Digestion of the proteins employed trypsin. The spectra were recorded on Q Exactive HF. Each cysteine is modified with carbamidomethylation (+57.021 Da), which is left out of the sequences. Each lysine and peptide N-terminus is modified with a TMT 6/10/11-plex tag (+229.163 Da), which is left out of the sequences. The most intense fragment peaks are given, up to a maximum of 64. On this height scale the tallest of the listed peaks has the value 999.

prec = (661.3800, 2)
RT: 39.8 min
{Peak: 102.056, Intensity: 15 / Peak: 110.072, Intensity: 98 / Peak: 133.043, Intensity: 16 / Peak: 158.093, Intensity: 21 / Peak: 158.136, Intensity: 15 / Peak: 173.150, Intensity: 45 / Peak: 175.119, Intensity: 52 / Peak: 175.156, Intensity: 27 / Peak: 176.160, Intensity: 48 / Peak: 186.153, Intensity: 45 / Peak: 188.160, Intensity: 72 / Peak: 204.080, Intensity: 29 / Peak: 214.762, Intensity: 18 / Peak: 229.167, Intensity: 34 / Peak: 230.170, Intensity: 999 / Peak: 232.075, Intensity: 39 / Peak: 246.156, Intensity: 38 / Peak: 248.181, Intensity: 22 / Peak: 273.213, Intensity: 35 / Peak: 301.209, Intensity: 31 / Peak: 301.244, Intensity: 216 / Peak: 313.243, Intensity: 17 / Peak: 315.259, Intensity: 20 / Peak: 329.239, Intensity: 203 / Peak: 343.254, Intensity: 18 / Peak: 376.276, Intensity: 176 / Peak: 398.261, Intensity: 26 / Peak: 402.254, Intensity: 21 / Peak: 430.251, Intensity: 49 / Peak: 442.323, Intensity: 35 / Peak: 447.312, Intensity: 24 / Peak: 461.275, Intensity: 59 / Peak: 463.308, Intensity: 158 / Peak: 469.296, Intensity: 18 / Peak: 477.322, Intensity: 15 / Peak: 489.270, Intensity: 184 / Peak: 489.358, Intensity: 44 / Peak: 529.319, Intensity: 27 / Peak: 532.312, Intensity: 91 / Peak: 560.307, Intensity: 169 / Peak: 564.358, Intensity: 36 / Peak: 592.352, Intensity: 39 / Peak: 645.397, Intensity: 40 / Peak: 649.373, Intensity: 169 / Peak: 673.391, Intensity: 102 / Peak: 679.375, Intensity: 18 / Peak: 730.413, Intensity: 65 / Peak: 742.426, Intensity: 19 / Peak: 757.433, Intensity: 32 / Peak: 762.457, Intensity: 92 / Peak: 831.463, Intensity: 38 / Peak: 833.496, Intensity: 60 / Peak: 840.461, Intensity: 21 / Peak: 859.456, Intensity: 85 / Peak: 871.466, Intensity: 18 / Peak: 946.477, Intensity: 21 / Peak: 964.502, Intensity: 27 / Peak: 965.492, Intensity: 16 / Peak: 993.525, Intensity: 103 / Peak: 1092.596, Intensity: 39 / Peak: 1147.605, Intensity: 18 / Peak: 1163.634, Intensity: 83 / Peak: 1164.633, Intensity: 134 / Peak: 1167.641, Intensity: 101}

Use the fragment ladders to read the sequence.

With a charge of 2+, the precursor at m/z 661.3800 amounts to 1320.745 Da as a neutral molecule.

In the y series, reading runs from the C-terminus and begins at water plus a proton (19.018):
y1 376.276: +357.258 = K(+229.16)
y2 463.308: +87.032 = S
y3 592.352: +129.044 = E
y4 649.373: +57.021 = G
y5 762.457: +113.084 = L/I
y6 833.496: +71.039 = A
y7 993.525: +160.029 = C(+57.02)
Between the last y ion and the whole peptide (MH+): 328.23 = V with the terminal +229.16

The b series goes from the N-terminus, and its starting value is a proton (1.007):
b1 329.239: +328.232 = V with the terminal +229.16
b2 489.270: +160.031 = C(+57.02)
b3 560.307: +71.037 = A
b4 673.391: +113.084 = L/I
b5 730.413: +57.022 = G
b6 859.456: +129.043 = E
Gap between the last b ion and the whole peptide (MH+, less water): 444.29 = possibly K(+229.16) + S

The matching peptide is VCALGESK; 1320.748 Da is its calculated mass. The ladders do not distinguish L from I.

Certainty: 90%
Peak identities:
m/z 102.056: imm(E)
m/z 133.043: imm(C(cam))
m/z 204.080: internal CA-CO
m/z 230.170: cleaved tag
m/z 232.075: internal CA
m/z 301.244: a1
m/z 329.239: b1
m/z 376.276: y1
m/z 461.275: a2
m/z 463.308: y2
m/z 489.270: b2
m/z 532.312: a3
m/z 560.307: b3
m/z 592.352: y3
m/z 645.397: a4
m/z 649.373: y4
m/z 673.391: b4
m/z 730.413: b5
m/z 762.457: y5
m/z 831.463: a6
m/z 833.496: y6
m/z 859.456: b6
m/z 993.525: y7